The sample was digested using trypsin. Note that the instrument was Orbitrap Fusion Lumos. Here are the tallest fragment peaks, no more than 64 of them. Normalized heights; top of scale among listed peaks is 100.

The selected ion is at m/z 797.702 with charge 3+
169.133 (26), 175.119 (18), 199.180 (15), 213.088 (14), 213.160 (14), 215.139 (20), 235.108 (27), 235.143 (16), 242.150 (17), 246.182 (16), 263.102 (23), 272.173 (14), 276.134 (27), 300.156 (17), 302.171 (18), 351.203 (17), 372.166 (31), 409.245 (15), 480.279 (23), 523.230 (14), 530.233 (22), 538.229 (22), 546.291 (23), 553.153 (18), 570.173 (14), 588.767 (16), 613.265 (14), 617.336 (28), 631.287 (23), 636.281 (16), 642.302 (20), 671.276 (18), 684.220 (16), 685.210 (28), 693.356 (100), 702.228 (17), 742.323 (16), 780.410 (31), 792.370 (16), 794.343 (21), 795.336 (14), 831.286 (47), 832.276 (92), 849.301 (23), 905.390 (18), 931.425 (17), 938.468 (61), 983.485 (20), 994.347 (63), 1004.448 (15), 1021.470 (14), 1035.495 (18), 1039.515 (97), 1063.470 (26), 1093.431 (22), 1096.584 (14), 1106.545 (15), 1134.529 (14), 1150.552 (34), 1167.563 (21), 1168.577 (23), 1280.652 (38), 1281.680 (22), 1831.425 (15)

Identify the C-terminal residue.
K, lysine.

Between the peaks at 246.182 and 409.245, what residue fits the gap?
A residue mass of 163.063, that of tyrosine (Y), matches the observed gap of 163.063.

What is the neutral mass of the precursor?
2390.084 Da, the result of (m/z minus 1.00728) times 3.

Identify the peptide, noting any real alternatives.
* QGDDGDNFYVIQTGTYHAYVK - firm

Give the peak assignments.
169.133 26 ?
175.119 18 ?
199.180 15 ?
213.088 14 ?
213.160 14 int(VI)
215.139 20 ?
235.108 27 int(AY)
235.143 16 ?
242.150 17 int(IQ)
246.182 16 y2
263.102 23 ?
272.173 14 ?
276.134 27 ?
300.156 17 ?
302.171 18 ?
351.203 17 ?
372.166 31 int(YHA)
409.245 15 y3
480.279 23 y4
523.230 14 ?
530.233 22 ?
538.229 22 ?
546.291 23 ?
553.153 18 ?
570.173 14 b6-H2O
588.767 16 ?
613.265 14 ?
617.336 28 y5
631.287 23 ?
636.281 16 ?
642.302 20 ?
671.276 18 ?
684.220 16 b7-H2O
685.210 28 b7-NH3
693.356 100 ?
702.228 17 b7
742.323 16 ?
780.410 31 y6
792.370 16 ?
794.343 21 ?
795.336 14 ?
831.286 47 b8-H2O
832.276 92 b8-NH3
849.301 23 b8
905.390 18 ?
931.425 17 ?
938.468 61 y8
983.485 20 ?
994.347 63 b9-H2O
1004.448 15 ?
1021.470 14 ?
1035.495 18 ?
1039.515 97 y9
1063.470 26 ?
1093.431 22 b10-H2O
1096.584 14 ?
1106.545 15 ?
1134.529 14 ?
1150.552 34 y10-NH3
1167.563 21 y10
1168.577 23 ?
1280.652 38 y11
1281.680 22 ?
1831.425 15 ?